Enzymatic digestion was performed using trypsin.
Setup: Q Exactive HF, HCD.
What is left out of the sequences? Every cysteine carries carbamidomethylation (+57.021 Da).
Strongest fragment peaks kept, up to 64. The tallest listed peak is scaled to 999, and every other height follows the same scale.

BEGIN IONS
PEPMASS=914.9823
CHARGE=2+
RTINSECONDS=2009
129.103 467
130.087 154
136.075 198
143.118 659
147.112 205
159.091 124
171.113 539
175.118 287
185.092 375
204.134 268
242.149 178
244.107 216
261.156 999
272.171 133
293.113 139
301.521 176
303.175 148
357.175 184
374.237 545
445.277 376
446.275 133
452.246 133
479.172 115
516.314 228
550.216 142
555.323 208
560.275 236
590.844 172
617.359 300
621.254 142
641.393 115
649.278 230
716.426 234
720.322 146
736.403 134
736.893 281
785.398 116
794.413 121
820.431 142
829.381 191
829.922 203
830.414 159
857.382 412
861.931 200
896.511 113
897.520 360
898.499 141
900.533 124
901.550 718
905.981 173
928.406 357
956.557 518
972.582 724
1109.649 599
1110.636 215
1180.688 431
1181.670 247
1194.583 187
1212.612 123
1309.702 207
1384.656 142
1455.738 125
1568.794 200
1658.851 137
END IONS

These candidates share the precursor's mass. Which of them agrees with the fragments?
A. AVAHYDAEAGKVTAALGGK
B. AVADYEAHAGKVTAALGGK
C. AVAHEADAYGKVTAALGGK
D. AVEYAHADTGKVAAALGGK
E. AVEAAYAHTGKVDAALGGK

B
b and y ions with a match: 20 for A, 29 for B, 18 for C, 13 for D and 11 for E.

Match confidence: very high
What each peak is: 261.156 -> y(3); 972.582 -> y(11); 901.550 -> y(10); 143.118 -> a(2); 1109.649 -> y(12); 374.237 -> y(4); 171.113 -> b(2); 129.103 -> y(1)-H2O; 1180.688 -> y(13); 857.382 -> b(8); 445.277 -> y(5); 928.406 -> b(9); 617.359 -> y(7); 736.893 -> y(15)(2+); 204.134 -> y(2); 716.426 -> y(8); 649.278 -> b(6); 516.314 -> y(6); 555.323 -> y(12)(2+); 1309.702 -> y(14); 147.112 -> y(1); 829.922 -> y(17)(2+); 1568.794 -> b(16); 136.075 -> imm. Y; 829.381 -> a(8); 1194.583 -> b(12)-H2O; 357.175 -> b(4); 242.149 -> b(3); 905.981 -> precursor-H2O(2+); 590.844 -> y(13)(2+); 130.087 -> y(1)-NH3; 720.322 -> b(7); 293.113 -> internal YE; 1658.851 -> y(17); 1455.738 -> b(15); 1212.612 -> b(12); 794.413 -> y(16)(2+); 785.398 -> y(16)-H2O(2+)